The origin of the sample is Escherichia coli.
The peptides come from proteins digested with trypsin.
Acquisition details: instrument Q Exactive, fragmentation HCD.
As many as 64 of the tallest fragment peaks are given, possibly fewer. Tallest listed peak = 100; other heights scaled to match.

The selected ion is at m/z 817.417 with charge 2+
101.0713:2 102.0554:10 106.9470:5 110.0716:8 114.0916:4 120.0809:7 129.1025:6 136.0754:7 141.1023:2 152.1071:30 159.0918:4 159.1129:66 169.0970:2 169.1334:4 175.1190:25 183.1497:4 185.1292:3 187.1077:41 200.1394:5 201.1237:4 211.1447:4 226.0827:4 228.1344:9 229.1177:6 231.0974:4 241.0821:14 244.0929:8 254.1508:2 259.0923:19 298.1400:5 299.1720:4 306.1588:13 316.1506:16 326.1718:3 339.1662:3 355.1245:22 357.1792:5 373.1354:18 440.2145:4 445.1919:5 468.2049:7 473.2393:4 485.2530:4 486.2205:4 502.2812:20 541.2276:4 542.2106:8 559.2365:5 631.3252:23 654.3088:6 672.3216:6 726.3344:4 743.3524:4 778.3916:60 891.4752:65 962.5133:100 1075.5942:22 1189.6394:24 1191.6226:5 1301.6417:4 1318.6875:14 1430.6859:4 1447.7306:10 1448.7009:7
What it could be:
1. SVEENLALFEK(cr)MR, firm, 99%
Formula: C72H116N18O23S
Theoretical neutral mass: 1632.8181 Da
Matched intensity: 86%
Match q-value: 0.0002
Taxon: Escherichia coli
Neutral mass: 1632.819 Da
Residues whose order the peaks leave open: S1-V2
What each peak is: 102.0554 = immonium E, 120.0809 = immonium F, 159.1129 = a2, 169.0970 = b2-H2O, 175.1190 = y1, 185.1292 = internal LA, 187.1077 = b2, 200.1394 = internal NL-CO, 201.1237 = internal VE-CO, 226.0827 = internal EN-H2O, 228.1344 = internal NL, 229.1177 = internal VE, 231.0974 = internal EE-CO, 241.0821 = internal EE-H2O, 244.0929 = internal EN, 259.0923 = internal EE, 298.1400 = b3-H2O, 299.1720 = internal NLA, 306.1588 = y2, 316.1506 = b3, 326.1718 = internal EK(cr), 339.1662 = internal ENL-H2O, 355.1245 = internal EEN-H2O, 357.1792 = internal ENL, 373.1354 = internal EEN, 445.1919 = b4, 473.2393 = internal FEK(cr), 485.2530 = y3-NH3, 486.2205 = internal EENL, 502.2812 = y3, 541.2276 = b5-H2O, 542.2106 = b5-NH3, 559.2365 = b5, 631.3252 = y4, 654.3088 = b6-H2O, 672.3216 = b6, 726.3344 = b7-NH3, 743.3524 = b7, 778.3916 = y5, 891.4752 = y6, 962.5133 = y7, 1075.5942 = y8, 1189.6394 = y9, 1318.6875 = y10, 1447.7306 = y11